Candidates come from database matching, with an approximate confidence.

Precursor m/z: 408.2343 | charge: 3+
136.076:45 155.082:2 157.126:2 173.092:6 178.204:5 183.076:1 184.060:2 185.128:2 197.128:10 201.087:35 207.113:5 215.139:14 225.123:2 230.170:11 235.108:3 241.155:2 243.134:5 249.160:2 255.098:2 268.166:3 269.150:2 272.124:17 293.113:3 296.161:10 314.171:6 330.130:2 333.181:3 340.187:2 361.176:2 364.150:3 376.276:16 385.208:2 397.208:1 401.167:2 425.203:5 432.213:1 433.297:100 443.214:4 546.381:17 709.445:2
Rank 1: EIAEAYLGK(+229.16) (very strong)
Modified residues: a TMT 6/10/11-plex tag on K9; Calculated monoisotopic mass: 1221.6808 Da; Mass error: +0.2 ppm; Bond coverage: 7 of 8; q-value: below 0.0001; Neutral mass: 1221.681 Da
Fragment assignments: 136.076 Imm-Y, 173.092 internal-AE-CO, 183.076 internal-AE-H2O, 185.128 internal-IA, 201.087 internal-AE, 207.113 internal-AY-CO, 215.139 a2, 225.123 b2-H2O, 230.170 intact tag, 235.108 internal-AY, 243.134 b2, 272.124 internal-AEA, 296.161 b3-H2O, 314.171 b3, 364.150 internal-EAY, 376.276 y1, 385.208 internal-IAEA, 425.203 b4-H2O, 433.297 y2, 443.214 b4, 546.381 y3, 709.445 y4

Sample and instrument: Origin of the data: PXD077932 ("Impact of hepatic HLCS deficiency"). Taxon: Mus musculus. Recorded for this sample: run type: fraction series; material: liver; genotype: Hlcs floxed; time: 24 h fasted; tmt mix: eGFP-injected control and iCre-injected Hlcs liver knockout; fraction: 21. Cleavage enzyme: trypsin. Acquisition details: instrument Orbitrap Fusion Lumos, fragmentation HCD.